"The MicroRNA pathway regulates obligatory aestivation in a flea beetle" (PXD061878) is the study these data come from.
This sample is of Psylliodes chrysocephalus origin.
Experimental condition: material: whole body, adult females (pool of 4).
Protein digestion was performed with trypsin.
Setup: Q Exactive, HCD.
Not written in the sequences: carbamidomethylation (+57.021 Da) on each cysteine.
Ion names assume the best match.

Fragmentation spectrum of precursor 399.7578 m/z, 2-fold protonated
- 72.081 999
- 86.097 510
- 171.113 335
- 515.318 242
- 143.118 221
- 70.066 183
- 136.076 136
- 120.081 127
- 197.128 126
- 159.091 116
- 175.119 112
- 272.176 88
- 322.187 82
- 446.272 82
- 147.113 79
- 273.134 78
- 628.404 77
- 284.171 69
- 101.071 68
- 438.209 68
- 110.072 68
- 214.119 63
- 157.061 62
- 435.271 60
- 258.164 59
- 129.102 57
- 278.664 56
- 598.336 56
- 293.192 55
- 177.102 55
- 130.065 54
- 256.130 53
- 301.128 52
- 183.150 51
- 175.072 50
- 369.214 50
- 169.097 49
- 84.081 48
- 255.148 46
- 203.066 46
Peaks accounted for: 147.113 is y1+ +K | 515.318 is y5+ | 258.164 is y5++ | 628.404 is y6+ +L | 171.113 is b2+ +VA | 129.102 is y1-H2O+ | 143.118 is a2+ | 256.130 is internal PSA | 369.214 is internal ALPS | 70.066 is immonium P | 72.081 is immonium V | 84.081 is immonium K-NH3 | 86.097 is immonium L/I
Putative IDs:
  VALPSAIK (90%)
PTMs: none
Monoisotopic mass: 797.5011 Da
Error: -0.1 ppm
Explained intensity: 60%
Cleavages seen: 3 of 7
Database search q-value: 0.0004
Protein's organism: Psylliodes chrysocephalus
Order not shown by the fragments: V1-A2, P4-I7